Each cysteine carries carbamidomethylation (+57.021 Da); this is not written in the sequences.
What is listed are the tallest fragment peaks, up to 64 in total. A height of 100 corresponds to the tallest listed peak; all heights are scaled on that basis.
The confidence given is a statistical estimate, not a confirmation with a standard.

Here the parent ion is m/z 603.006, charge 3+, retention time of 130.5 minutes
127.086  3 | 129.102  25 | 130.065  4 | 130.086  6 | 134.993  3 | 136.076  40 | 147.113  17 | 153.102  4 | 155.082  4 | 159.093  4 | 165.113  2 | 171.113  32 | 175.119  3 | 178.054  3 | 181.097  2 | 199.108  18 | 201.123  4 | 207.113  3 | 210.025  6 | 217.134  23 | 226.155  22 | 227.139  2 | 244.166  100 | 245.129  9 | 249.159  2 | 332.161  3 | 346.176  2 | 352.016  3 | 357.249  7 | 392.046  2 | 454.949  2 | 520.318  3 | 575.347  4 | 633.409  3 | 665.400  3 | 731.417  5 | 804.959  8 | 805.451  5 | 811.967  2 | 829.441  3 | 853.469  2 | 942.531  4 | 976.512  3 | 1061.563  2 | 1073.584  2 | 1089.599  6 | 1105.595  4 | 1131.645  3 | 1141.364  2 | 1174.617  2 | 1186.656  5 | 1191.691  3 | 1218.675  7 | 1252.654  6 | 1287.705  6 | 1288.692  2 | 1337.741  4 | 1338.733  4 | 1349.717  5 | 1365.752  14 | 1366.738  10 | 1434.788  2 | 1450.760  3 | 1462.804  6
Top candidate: TPFSLTREELLYLPK
Confidence: secure
Alternative assignments: nothing close
Formula: C85H135N19O24
Share of listed intensity explained: 69%
Cleavages seen: 8 of 14
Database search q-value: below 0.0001
Protein match: Uncharacterized protein (LtaPh_2409100, A0A640KI98)
Position in protein: 255-269
Organism: Leishmania tarentolae
Marked peaks: 129.102 is y1-18, 130.086 is y1-17, 136.076 is imm Y, 147.113 is y1, 171.113 is a2, 181.097 is b2-18, 199.108 is b2, 201.123 is int(SL), 217.134 is int(PF-28), 226.155 is y2-18, 227.139 is y2-17, 244.166 is y2, 245.129 is int(PF), 332.161 is int(PFS), 346.176 is b3, 357.249 is y3, 520.318 is y4, 633.409 is y5, 731.417 is y12^2, 804.959 is y13^2, 853.469 is y14^2, 1174.617 is b10, 1287.705 is b11, 1450.760 is b12

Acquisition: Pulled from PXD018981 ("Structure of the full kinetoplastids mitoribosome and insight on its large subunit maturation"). The study's record names Leishmania tarentolae and Trypanosoma cruzi cruzi. The peptides come from proteins digested with trypsin. The spectra were recorded on Q Exactive.